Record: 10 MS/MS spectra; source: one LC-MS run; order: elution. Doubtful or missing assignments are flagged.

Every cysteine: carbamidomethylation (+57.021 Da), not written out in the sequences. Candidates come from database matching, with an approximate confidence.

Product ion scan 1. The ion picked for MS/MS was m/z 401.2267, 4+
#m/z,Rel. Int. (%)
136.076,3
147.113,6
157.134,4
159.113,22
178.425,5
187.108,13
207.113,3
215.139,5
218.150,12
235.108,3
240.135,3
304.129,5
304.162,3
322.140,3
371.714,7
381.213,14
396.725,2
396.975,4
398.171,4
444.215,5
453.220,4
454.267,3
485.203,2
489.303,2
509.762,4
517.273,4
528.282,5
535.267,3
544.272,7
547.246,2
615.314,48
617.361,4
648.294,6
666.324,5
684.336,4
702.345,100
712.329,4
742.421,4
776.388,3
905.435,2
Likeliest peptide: QIKTLIEKTNEER (0.90)
Calculated mass: 1600.8784 Da
Precursor mass error: -0.5 ppm
Intensity explained: 11%
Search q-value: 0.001
Neutral mass: 1600.878 Da
Order not fixed by the main ion series: Q1-L5, N10-E11, E12-R13
Fragment assignments: y(2) (304.16); parent-18^4 (396.73); parent-18^4 M+1 (396.98); y(7)-18^2 (444.22); y(7)^2 (453.22); b(4)-17 (454.27); y(8)^2 (509.76); y(4) (547.25); y(5) (648.29); y(6) (776.39); y(7) (905.44)

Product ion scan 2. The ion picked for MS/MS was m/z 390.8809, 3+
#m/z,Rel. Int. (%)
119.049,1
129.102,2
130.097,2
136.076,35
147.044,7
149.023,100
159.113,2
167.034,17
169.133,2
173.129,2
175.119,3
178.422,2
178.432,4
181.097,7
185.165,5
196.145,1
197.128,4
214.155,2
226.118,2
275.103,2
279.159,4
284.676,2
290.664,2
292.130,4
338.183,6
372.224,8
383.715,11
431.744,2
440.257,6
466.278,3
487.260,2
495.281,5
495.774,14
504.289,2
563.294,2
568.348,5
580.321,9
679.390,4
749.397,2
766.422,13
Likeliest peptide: YQISVNKYR (0.99)
Calculated mass: 1169.6193 Da
Precursor mass error: +1.3 ppm
Intensity explained: 40%
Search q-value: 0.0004
Neutral mass: 1169.621 Da
Order not fixed by the main ion series: none
Fragment assignments: imm Y (136.08); y(1) (175.12); b(2)-17 (275.10); y(4)^2 (290.66); b(2) (292.13); y(2) (338.18); y(6)^2 (383.72); y(7)-17^2 (431.74); y(7)^2 (440.26); y(3) (466.28); y(8)-18^2 (495.28); y(8)-17^2 (495.77); y(8)^2 (504.29); y(4)-17 (563.29); y(4) (580.32); y(5) (679.39); y(6)-17 (749.40); y(6) (766.42)

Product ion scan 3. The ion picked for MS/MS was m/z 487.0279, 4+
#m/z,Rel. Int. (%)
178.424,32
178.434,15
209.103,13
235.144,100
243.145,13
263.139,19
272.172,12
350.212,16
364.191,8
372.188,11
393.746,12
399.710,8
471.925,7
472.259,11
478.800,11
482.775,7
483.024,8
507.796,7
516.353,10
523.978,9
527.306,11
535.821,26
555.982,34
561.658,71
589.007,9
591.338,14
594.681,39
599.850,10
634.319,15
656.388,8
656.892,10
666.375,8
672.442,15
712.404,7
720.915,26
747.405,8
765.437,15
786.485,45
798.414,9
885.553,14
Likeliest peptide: YVNKEIQNAVNGVKQIK (0.99)
Calculated mass: 1944.0793 Da
Precursor mass error: +1.7 ppm
Intensity explained: 71%
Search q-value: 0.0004
Neutral mass: 1944.082 Da
Order not fixed by the main ion series: N3-K4, G12-V13, K14-K17
Fragment assignments: a(2) (235.14); int NK (243.15); b(2) (263.14); int NKE (372.19); y(7)^2 (393.75); y(9)^2 (478.80); parent-17^4 (482.78); parent-17^4 M+1 (483.02); y(4) (516.35); y(10)-17^2 (527.31); y(10)^2 (535.82); y(15)^3 (561.66); y(11)-17^2 (591.34); y(16)^3 (594.68); y(11)^2 (599.85); b(5) (634.32); y(12)^2 (656.39); y(12)^2 M+1 (656.89); y(6) (672.44); y(13)-17^2 (712.40); y(13)^2 (720.92); b(6) (747.41); y(7) (786.49); y(8) (885.55)

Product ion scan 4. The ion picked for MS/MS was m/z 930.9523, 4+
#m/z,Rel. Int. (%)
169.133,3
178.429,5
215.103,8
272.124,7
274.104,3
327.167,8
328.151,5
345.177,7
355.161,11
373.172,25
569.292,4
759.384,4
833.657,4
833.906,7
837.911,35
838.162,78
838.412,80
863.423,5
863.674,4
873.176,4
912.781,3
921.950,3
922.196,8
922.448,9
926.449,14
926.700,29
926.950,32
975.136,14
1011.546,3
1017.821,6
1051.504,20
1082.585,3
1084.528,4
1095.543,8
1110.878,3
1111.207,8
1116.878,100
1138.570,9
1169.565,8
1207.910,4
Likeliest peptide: VDGTPVTQGMETTQPSKQSNNKYM[Oxidation]ASSYLTLTAR (0.85)
Calculated mass: 3719.7771 Da
Precursor mass error: +0.8 ppm
Intensity explained: 54%
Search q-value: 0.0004
Neutral mass: 3719.780 Da
Order not fixed by the main ion series: G9-Q14, P15-M24, S26-R34
Fragment assignments: b(2) (215.10); b(3) (272.12); int DGT (274.10); int TQP (327.17); a(4) (345.18); b(4)-18 (355.16); b(4) (373.17); b(6) (569.29); y(20)^3 (759.38); parent-18^4 (926.45); parent-17^4 (926.70); parent-17^4 M+1 (926.95); y(26)^3 (975.14); y(9) (1011.55); y(27)^3 (1017.82); y(28)^3 (1051.50); y(10) (1082.59); y(29)^3 (1084.53); y(30)^3 (1116.88); y(20)^2 (1138.57); y(32)^3 (1169.57); y(33)^3 (1207.91)

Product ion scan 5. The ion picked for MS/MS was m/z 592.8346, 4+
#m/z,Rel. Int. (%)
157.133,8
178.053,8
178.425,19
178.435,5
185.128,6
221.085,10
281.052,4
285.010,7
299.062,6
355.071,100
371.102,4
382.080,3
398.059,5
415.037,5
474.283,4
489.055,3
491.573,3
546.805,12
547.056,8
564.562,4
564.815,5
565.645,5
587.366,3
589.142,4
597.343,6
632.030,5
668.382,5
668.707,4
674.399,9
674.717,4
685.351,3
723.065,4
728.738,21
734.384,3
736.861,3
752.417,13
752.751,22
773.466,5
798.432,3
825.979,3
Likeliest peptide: LAYQDKGVLHNEVKVSILWR (0.90)
Calculated mass: 2367.3063 Da
Precursor mass error: +1.3 ppm
Intensity explained: 37%
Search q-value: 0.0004
Neutral mass: 2367.309 Da
Order not fixed by the main ion series: Y3-V13, L18-R20
Fragment assignments: a(2) (157.13); b(2) (185.13); y(3) (474.28); y(18)^4 (546.81); y(18)^4 M+1 (547.06); y(19)^4 (564.56); y(19)^4 M+1 (564.82); b(15)^3 (565.65); y(4) (587.37); y(5) (674.40); y(18)^3 (728.74); b(13)^2 (734.38); y(19)^3 (752.42); y(19)^3 M+1 (752.75); y(6) (773.47); b(14)^2 (798.43)

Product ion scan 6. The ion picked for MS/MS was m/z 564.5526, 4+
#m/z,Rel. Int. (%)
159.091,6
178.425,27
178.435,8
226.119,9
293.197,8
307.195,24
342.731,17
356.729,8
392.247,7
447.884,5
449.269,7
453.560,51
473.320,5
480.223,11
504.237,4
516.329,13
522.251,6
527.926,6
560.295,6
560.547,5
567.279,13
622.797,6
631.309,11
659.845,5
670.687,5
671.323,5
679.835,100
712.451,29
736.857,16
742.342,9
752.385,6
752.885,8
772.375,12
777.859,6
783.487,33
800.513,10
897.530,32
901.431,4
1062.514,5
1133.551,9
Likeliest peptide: FVRLPVANPQACENWLRGK (0.99)
Calculated mass: 2254.1793 Da
Precursor mass error: +0.9 ppm
Intensity explained: 74%
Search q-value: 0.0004
Neutral mass: 2254.181 Da
Order not fixed by the main ion series: F1-L4, C12-W15, L16-K19
Fragment assignments: imm W (159.09); int PQ (226.12); b(5)^2 (307.20); b(6)^2 (356.73); b(7)^2 (392.25); b(8)^2 (449.27); y(11)^3 (453.56); y(4) (473.32); b(4) (516.33); parent-17^4 (560.30); parent-17^4 M+1 (560.55); y(9)^2 (567.28); y(10)-17^2 (622.80); y(10)^2 (631.31); y(11)-17^2 (671.32); y(11)^2 (679.84); b(6) (712.45); y(12)^2 (736.86); y(13)^2 (772.38); b(7) (783.49); b(8) (897.53); y(8) (1062.51); y(9) (1133.55)

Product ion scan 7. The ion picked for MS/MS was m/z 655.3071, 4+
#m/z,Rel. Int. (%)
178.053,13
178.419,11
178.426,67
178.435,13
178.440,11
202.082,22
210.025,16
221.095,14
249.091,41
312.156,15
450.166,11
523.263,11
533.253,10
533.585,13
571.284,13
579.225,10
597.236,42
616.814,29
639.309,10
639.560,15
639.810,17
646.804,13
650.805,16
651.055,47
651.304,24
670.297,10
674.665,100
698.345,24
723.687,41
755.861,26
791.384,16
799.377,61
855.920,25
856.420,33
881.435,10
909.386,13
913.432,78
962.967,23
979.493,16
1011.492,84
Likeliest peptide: M[Oxidation]TSNFPVDLSDYPKSLHM[Oxidation]YANR (0.99)
Calculated mass: 2617.1941 Da
Precursor mass error: +2.0 ppm
Intensity explained: 83%
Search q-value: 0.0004
Neutral mass: 2617.199 Da
Order not fixed by the main ion series: M1-T2, S3-N4, P13-H17, Y19-R22
Fragment assignments: int SN (202.08); a(2) (221.10); b(2) (249.09); int PVD (312.16); b(4) (450.17); y(4) (523.26); y(13)^3 (533.25); y(13)^3 M+1 (533.59); b(5)-18 (579.23); b(5) (597.24); y(10)^2 (616.81); parent-64^4 (639.31); parent-64^4 M+1 (639.56); parent-64^4 M+2 (639.81); parent-18^4 (650.81); parent-17^4 (651.06); parent-17^4 M+1 (651.30); y(5) (670.30); y(17)^3 (674.67); y(11)^2 (698.35); y(18)^3 (723.69); y(12)^2 (755.86); y(13)^2 (799.38); y(14)^2 (855.92); y(14)^2 M+1 (856.42); y(15)-64^2 (881.44); y(15)^2 (913.43); y(16)^2 (962.97); y(17)-64^2 (979.49); y(17)^2 (1011.49)

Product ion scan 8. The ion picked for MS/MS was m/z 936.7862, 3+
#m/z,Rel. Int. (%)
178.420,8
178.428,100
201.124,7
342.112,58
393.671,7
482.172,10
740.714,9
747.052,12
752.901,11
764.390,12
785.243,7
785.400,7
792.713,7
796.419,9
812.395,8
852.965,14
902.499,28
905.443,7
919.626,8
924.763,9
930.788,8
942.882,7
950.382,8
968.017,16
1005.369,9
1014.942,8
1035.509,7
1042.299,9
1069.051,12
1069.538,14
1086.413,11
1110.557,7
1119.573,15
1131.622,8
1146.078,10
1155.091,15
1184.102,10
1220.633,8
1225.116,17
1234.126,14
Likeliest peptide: TVDKSTGKPTLYNVSLVMSDTAGTCY (0.90)
Calculated mass: 2807.3357 Da
Precursor mass error: +0.4 ppm
Intensity explained: 47%
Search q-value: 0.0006
Neutral mass: 2807.337 Da
Order not fixed by the main ion series: T1-V2, D3-V14, S19-D20, G23-T24, C25-Y26
Fragment assignments: b(2) (201.12); y(2) (342.11); y(4)-18 (482.17); b(14)^2 (752.90); b(15)^2 (796.42); b(16)^2 (852.97); b(17)^2 (902.50); parent-18^3 (930.79); b(18)^2 (968.02); y(9) (1005.37); b(20)^2 (1069.05); b(21)-18^2 (1110.56); b(21)^2 (1119.57); b(22)-18^2 (1146.08); b(22)^2 (1155.09); b(24)-18^2 (1225.12); b(24)^2 (1234.13)

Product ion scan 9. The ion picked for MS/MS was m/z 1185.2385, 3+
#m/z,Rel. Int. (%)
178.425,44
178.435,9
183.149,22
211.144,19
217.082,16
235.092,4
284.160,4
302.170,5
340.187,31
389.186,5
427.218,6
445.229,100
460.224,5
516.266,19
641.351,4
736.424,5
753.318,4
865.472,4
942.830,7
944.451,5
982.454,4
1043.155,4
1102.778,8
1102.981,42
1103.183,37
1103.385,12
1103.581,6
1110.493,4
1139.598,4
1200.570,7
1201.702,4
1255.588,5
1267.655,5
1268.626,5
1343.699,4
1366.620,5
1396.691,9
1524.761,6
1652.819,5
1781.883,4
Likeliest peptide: TLSLPELEQQQEQQQEQQQEQVQM[Oxidation]LAPLES (0.90)
Calculated mass: 3552.6890 Da
Precursor mass error: +1.3 ppm
Intensity explained: 48%
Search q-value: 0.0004
Neutral mass: 3552.694 Da
Order not fixed by the main ion series: T1-S3, L4-E6, L7-Q10, Q15-L25, P27-L28, E29-S30
Fragment assignments: y(2)-18 (217.08); y(2) (235.09); b(3)-18 (284.16); b(3) (302.17); int LPE (340.19); int QM[Oxidation]L (389.19); y(4)-18 (427.22); y(4) (445.23); int QM[Oxidation]LA (460.22); y(5) (516.27); b(6) (641.35); b(7)-18 (736.42); b(8)-18 (865.47); b(10) (1139.60); b(11) (1267.66); b(12) (1396.69); b(13) (1524.76); b(14) (1652.82)

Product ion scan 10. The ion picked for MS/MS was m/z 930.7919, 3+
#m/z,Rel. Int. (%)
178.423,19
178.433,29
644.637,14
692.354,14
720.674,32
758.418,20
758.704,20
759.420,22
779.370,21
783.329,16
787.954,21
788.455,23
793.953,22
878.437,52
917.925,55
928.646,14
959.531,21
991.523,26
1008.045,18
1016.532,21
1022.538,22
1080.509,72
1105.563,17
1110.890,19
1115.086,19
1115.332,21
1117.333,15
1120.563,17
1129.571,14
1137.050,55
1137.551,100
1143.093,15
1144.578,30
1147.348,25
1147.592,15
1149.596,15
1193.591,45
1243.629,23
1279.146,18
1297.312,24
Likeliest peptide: YRSWVPHTFESELSDPVELLVAES (0.60)
Neutral mass: 2789.354 Da
Fragment assignments: b(5) (692.35); b(15)^2 (917.93); b(18)^2 (1080.51); b(19)^2 (1137.05); b(19)^2 M+1 (1137.55); b(20)^2 (1193.59)

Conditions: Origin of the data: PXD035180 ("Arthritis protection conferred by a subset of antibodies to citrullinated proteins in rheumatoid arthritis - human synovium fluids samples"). The sample derives from Homo sapiens. The digest was prepared with trypsin. Acquired on Orbitrap Fusion Lumos with HCD.